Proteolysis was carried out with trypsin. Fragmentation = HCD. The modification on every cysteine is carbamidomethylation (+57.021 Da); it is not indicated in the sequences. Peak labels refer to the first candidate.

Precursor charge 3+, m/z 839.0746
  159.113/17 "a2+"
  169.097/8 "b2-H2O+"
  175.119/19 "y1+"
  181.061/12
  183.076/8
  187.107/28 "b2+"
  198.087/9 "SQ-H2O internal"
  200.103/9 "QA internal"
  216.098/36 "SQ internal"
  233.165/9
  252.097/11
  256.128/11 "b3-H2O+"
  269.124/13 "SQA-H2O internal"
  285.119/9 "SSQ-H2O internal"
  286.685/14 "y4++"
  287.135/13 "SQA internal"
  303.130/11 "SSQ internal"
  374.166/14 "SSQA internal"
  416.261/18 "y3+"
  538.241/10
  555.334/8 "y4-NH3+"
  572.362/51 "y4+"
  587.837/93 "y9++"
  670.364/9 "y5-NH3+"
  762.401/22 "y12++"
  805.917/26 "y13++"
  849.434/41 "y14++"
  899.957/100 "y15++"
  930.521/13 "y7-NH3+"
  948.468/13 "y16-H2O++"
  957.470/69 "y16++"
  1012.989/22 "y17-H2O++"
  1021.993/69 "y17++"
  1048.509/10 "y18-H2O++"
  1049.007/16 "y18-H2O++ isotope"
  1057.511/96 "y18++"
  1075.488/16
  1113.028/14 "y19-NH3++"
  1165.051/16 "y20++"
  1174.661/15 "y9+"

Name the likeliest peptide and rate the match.
1) VSSQAEDTSSSFDNLFIDRLQR, 0.99